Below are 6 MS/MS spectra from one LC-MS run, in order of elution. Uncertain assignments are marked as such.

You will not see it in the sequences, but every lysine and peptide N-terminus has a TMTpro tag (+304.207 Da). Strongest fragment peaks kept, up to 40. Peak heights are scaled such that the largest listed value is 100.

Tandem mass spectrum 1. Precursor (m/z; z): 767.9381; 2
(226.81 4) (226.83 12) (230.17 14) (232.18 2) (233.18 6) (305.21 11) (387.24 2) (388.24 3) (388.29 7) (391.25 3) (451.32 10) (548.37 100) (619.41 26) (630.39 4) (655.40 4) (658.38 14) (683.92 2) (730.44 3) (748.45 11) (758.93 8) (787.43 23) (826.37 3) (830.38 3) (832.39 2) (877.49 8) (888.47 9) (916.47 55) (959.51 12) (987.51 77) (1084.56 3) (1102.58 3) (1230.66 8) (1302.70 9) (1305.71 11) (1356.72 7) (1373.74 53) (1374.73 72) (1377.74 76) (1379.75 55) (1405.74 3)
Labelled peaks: {"y1": 451.32, "y2": 548.37, "y3": 619.41, "y4": 748.45, "b5": 787.43, "b6": 916.47, "b7": 987.51, "b8": 1084.56, "y4-18": 730.44, "a6": 888.47, "a7": 959.51, "parent-18^2": 758.93, "whole tag": 305.21}
Sequences that fit:
1) NPASP[+15.9949]EAPK [15%]
2) NP[+15.9949]ASPEAPK [15%]
3) another sequence or form [70%]

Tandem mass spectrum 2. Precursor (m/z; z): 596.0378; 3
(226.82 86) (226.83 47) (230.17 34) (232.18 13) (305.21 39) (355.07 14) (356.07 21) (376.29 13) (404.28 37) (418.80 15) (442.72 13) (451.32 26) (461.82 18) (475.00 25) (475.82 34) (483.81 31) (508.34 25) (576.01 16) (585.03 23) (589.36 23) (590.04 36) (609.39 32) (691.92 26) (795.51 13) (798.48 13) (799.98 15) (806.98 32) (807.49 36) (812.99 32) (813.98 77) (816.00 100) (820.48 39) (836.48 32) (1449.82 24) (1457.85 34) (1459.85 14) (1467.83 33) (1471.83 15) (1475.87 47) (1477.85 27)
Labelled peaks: {"y1": 451.32, "y2": 508.34, "y3": 609.39, "y5": 836.48, "y7^2": 691.92, "b1": 404.28, "b2^2": 418.80, "b3^2": 475.82, "b5^2": 589.36, "a1": 376.29, "parent-18^3": 590.04, "whole tag": 305.21}
Sequences that fit:
1) VKNP[+15.9949]NTGK [70%]
2) another sequence or form [30%]

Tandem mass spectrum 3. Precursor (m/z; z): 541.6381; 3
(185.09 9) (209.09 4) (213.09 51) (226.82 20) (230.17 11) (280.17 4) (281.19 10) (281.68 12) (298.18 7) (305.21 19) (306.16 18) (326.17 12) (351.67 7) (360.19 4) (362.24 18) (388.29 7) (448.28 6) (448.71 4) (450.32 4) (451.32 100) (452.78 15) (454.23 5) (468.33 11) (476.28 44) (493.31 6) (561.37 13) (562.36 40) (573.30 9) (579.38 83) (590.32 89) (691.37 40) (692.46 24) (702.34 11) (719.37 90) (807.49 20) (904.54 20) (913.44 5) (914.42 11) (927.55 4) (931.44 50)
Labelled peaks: {"y1": 451.32, "y2": 579.38, "y3": 692.46, "y4": 807.49, "y5": 904.54, "y5^2": 452.78, "b1": 362.24, "b2": 476.28, "b3": 590.32, "b4": 719.37, "b6": 931.44, "y2-18": 561.37, "y2-17": 562.36, "y2-17^2": 281.68, "b3-17": 573.30, "b4-17": 702.34, "b6-18": 913.44, "b6-17": 914.42, "a2": 448.28, "a4": 691.37, "internal PD-28": 185.09, "internal PD": 213.09, "internal PDI": 326.17, "internal PDIQ": 454.23, "whole tag": 305.21}
Sequences that fit:
1) GNNQ[+0.9840]PDIQK [99%]
Mods: deamidation on Q4 | Molecular formula: C57[13C]14H117N15[15N]4O23 | Theoretical neutral mass: 1621.8921 Da | Stretches of unproven order: none

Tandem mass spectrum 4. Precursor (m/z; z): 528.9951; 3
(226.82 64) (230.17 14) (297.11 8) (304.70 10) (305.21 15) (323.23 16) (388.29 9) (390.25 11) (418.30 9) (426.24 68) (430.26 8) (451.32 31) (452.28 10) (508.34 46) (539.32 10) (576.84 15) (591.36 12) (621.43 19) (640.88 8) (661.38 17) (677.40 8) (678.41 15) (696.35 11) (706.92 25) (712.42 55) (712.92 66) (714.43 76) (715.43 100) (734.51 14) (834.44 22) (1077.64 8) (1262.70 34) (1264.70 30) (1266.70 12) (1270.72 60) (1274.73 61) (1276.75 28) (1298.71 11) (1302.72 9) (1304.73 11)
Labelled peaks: {"y1": 451.32, "y2": 508.34, "y3": 621.43, "y4": 734.51, "b1": 452.28, "b2^2": 304.70, "b4^2": 426.24, "b6": 1077.64, "b6^2": 539.32, "b2-17": 591.36, "b4-17": 834.44, "whole tag": 305.21}
Sequences that fit:
1) FRQN[+0.9840]LLGK [75%]
2) FRQ[+0.9840]NLLGK [20%]

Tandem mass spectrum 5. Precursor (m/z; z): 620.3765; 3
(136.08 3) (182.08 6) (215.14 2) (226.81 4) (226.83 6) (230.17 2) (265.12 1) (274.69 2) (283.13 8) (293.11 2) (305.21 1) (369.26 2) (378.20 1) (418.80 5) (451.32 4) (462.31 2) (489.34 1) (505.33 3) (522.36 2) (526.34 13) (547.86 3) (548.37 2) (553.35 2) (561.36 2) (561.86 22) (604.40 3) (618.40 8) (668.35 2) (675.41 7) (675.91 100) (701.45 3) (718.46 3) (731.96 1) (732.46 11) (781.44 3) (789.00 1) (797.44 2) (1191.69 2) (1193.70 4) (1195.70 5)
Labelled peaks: {"y1": 182.08, "y2": 283.13, "b1^2": 369.26, "b2^2": 418.80, "b3^2": 462.31, "b4^2": 526.34, "b5^2": 561.86, "b6^2": 618.40, "b7^2": 675.91, "b8^2": 732.46, "b9^2": 789.00, "y2-18": 265.12, "y3-18": 378.20, "b5-17^2": 553.35, "internal LT": 215.14, "imm. Y": 136.08, "whole tag": 305.21}
Sequences that fit:
1) KVSQALDILTY [99%]
Mods: only the fixed ones | Molecular formula: C73[13C]14H145N15[15N]4O24 | Theoretical neutral mass: 1858.1061 Da | Stretches of unproven order: none

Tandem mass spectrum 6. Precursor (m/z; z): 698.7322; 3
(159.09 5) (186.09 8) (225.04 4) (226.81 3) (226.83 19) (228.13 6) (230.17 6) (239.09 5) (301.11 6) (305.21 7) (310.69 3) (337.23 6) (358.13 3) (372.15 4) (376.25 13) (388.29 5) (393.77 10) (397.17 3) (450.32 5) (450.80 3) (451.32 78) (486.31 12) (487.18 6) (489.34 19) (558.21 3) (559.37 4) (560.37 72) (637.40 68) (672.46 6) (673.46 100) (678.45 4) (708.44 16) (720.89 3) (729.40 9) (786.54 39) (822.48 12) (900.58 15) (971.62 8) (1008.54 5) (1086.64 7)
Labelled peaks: {"y1": 451.32, "y2": 637.40, "y3": 708.44, "y4": 822.48, "y6": 1008.54, "b1": 376.25, "b2": 489.34, "b3": 560.37, "b4": 673.46, "b5": 786.54, "b6": 900.58, "b7": 971.62, "b8": 1086.64, "y2-17^2": 310.69, "internal NA": 186.09, "internal LN": 228.13, "internal NAN[+0.9840]": 301.11, "internal NAN[+0.9840]G": 358.13, "internal GENA": 372.15, "imm. W": 159.09, "whole tag": 305.21}
Sequences that fit:
1) ALALLNAN[+0.9840]GENAWK [99%]
Mods: deamidation on N8 | Molecular formula: C82[13C]14H154N20[15N]4O27 | Theoretical neutral mass: 2093.1766 Da | Stretches of unproven order: G9-E10

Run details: Protease: trypsin. Measurements were performed with Orbitrap Fusion Lumos as the instrument.